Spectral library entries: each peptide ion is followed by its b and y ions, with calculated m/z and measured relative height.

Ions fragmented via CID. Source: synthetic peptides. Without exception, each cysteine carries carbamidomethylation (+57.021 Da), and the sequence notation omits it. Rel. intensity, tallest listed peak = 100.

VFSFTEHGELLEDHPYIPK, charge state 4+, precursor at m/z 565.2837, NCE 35
556.293/100 (y9^2+)
499.751/77 (y8^2+)
593.297/58 (y15^3+)
247.144/43 (b2)
435.229/24 (y7^2+)
705.867/14 (y12^2+)
547.923/12 (b14^3+)
617.366/10 (y5)
516.600/8 (y13^3+)
377.716/8 (y6^2+)
774.396/6 (y13^2+)
309.186/5 (y5^2+)
334.176/5 (b3)
889.441/5 (y15^2+)
671.330/5 (y17^3+)
244.166/4 (y2)
704.674/4 (b18^3+)
634.628/3 (b16^3+)
677.356/3 (y11^2+)
520.313/3 (y4)
838.918/3 (y14^2+)
695.338/2 (b12^2+)
752.851/2 (b13^2+)
1007.981/2 (b17^2+)
517.733/2 (b9^2+)
821.381/2 (b14^2+)
453.211/2 (b8^2+)
481.245/1 (b4)
711.335/1 (b6)
630.817/1 (b11^2+)
574.275/1 (b10^2+)
951.439/1 (b16^2+)
357.250/1 (y3)
371.198/1 (y9^3+)
869.452/1 (y7)
333.503/1 (y8^3+)
905.415/1 (b8)
1034.458/1 (b9)
1224.662/1 (y10)
290.489/1 (y7^3+)
559.614/1 (y14^3+)
252.146/1 (y6^3+)
260.660/1 (y4^2+)
179.128/1 (y3^2+)
848.394/1 (b7)
1111.578/1 (y9)
1147.542/1 (b10)

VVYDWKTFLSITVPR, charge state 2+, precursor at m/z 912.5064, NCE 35
1033.604/100 (y9)
1161.699/42 (y10)
813.438/36 (y13^2+)
932.556/36 (y8)
672.404/34 (y6)
785.488/26 (y7)
674.393/21 (y11^2+)
1347.778/19 (y11)
892.456/14 (b7)
776.924/13 (b13^2+)
663.314/13 (b5)
1152.609/13 (b9)
585.372/11 (y5)
472.288/11 (y4)
731.906/8 (y12^2+)
1039.525/7 (b8)
862.972/7 (y14^2+)
1462.805/7 (y12)
1552.841/7 (b13)
477.234/6 (b4)
791.409/6 (b6)
1625.869/6 (y13)
1239.641/5 (b10)
272.172/5 (y2)
1352.725/5 (b11)
371.240/4 (y3)
1453.773/4 (b12)
581.353/3 (y10^2+)
362.207/1 (b3)
825.451/1 (b14^2+)
727.390/1 (b12^2+)
1649.894/1 (b14)
446.732/1 (b7^2+)
620.324/1 (b10^2+)
520.266/1 (b8^2+)
517.306/1 (y9^2+)
393.248/1 (y7^2+)
1724.937/1 (y14)

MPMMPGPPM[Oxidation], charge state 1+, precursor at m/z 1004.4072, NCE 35
514.233/100 (y5)
360.141/34 (b3)
360.159/34 (y3)
645.256/28 (b6)
645.273/28 (y6)
839.361/6 (b8)
742.308/4 (b7)
417.180/4 (y4)
873.367/4 (y8)
588.234/2 (b5)
776.314/2 (y7)
491.181/1 (b4)

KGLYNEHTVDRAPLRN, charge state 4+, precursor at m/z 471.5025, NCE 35
521.294/100 (y9^2+)
521.769/100 (b9^2+)
528.934/54 (y13^3+)
421.711/30 (b7^2+)
393.551/28 (y10^3+)
363.722/27 (y6^2+)
589.823/23 (y10^2+)
792.898/22 (y13^2+)
711.366/21 (y12^2+)
566.629/20 (y14^3+)
570.336/20 (y5)
499.299/11 (y4)
576.314/10 (b5)
705.357/9 (b6)
654.344/8 (y11^2+)
462.237/8 (b12^3+)
462.271/8 (b4)
436.565/3 (y11^3+)
584.316/3 (b15^3+)
250.153/2 (y4^2+)
289.162/2 (y2)
797.920/2 (b14^2+)
402.246/2 (y3)
657.333/1 (b11^2+)
726.437/1 (y6)
386.524/1 (b10^3+)
353.182/1 (b6^2+)
842.416/1 (b7)
299.208/1 (b3)
186.124/1 (b2)
532.283/1 (b14^3+)
242.817/1 (y6^3+)
347.865/1 (y9^3+)
348.182/1 (b9^3+)
281.159/1 (y7^3+)
281.477/1 (b7^3+)
285.672/1 (y5^2+)
314.182/1 (y8^3+)
474.580/1 (y12^3+)
231.639/1 (b4^2+)
470.770/1 (y8^2+)
741.378/1 (b13^2+)
288.661/1 (b5^2+)
315.159/1 (b8^3+)
1041.580/1 (y9)
877.950/1 (y15^2+)
472.235/1 (b8^2+)
1157.559/1 (b10)
150.108/1 (b3^2+)
145.085/1 (y2^2+)

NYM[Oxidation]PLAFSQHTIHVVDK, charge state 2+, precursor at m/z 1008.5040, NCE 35
796.433/100 (y14^2+)
1591.859/58 (y14)
935.451/56 (b16^2+)
1310.685/52 (y11)
597.336/48 (y5)
1163.617/42 (y10)
877.938/37 (b15^2+)
948.526/37 (y8)
1381.722/33 (y12)
425.149/30 (b3)
869.951/28 (y15^2+)
951.483/27 (y16^2+)
853.391/22 (b7)
1419.673/21 (b12)
361.208/21 (y3)
811.467/17 (y7)
460.277/16 (y4)
710.340/15 (b12^2+)
710.420/15 (y6)
828.404/13 (b14^2+)
691.365/12 (y12^2+)
706.323/11 (b6)
635.286/11 (b5)
1655.800/10 (b14)
1205.541/8 (b10)
1076.585/8 (y9)
747.907/7 (y13^2+)
1556.731/7 (b13)
1306.589/6 (b11)
1068.482/5 (b9)
655.846/4 (y11^2+)
1494.806/4 (y13)
603.274/4 (b10^2+)
522.202/3 (b4)
538.796/3 (y9^2+)
1754.868/3 (b15)
940.423/3 (b8)
582.312/2 (y10^2+)

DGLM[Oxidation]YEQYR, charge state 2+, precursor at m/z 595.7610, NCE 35
758.347/100 (y5)
905.382/48 (y6)
433.175/35 (b4)
466.241/33 (y3)
453.195/30 (y6^2+)
338.182/27 (y2)
509.737/21 (y7^2+)
286.140/17 (b3)
725.281/13 (b6)
853.340/10 (b7)
1016.403/8 (b8)
538.247/8 (y8^2+)
175.119/3 (y1)
173.056/1 (b2)
379.677/1 (y5^2+)
1018.466/1 (y7)

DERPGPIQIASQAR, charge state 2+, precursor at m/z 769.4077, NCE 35
711.894/100 (y13^2+)
647.373/14 (y12^2+)
569.322/5 (y11^2+)
401.178/3 (b3)
645.368/1 (y6)
532.284/1 (y5)
773.426/1 (y7)
461.247/1 (y4)
539.288/1 (b10^2+)
492.285/1 (y9^2+)
682.352/1 (b13^2+)
503.769/1 (b9^2+)
447.227/1 (b8^2+)
374.215/1 (y3)
555.252/1 (b5)
383.198/1 (b7^2+)
498.231/1 (b4)
246.156/1 (y2)
245.077/1 (b2)
520.796/1 (y10^2+)
652.305/1 (b6)
387.217/1 (y7^2+)
765.389/1 (b7)

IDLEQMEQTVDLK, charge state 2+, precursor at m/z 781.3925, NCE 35
963.482/100 (y8)
832.441/88 (y7)
1091.540/84 (y9)
375.224/63 (y3)
667.337/51 (y11^2+)
575.340/46 (y5)
703.398/40 (y6)
1220.583/34 (y10)
730.344/34 (b6)
1187.561/30 (b10)
599.304/26 (b5)
1302.588/24 (b11)
987.445/24 (b8)
471.245/23 (b4)
474.292/23 (y4)
260.197/21 (y2)
859.387/19 (b7)
1415.672/16 (b12)
1088.493/16 (b9)
342.202/10 (b3)
1333.667/9 (y11)
724.851/8 (y12^2+)
546.274/8 (y9^2+)
1448.694/5 (y12)
229.118/3 (b2)
610.795/3 (y10^2+)
482.244/1 (y8^2+)
352.203/1 (y6^2+)

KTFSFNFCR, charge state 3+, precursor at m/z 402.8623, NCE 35
482.218/100 (y3)
363.184/92 (b6^2+)
298.634/80 (y4^2+)
464.250/78 (b4)
596.261/57 (y4)
611.319/51 (b5)
335.150/41 (y2)
436.719/29 (b7^2+)
241.613/28 (y3^2+)
306.163/19 (b5^2+)
725.362/17 (b6)
175.119/17 (y1)
377.218/15 (b3)
372.168/14 (y5^2+)
232.629/8 (b4^2+)
230.150/8 (b2)
415.684/7 (y6^2+)
539.742/6 (y8^2+)
489.219/6 (y7^2+)
516.734/5 (b8^2+)
189.113/4 (b3^2+)
168.078/1 (y2^2+)
830.361/1 (y6)
743.329/1 (y5)
872.430/1 (b7)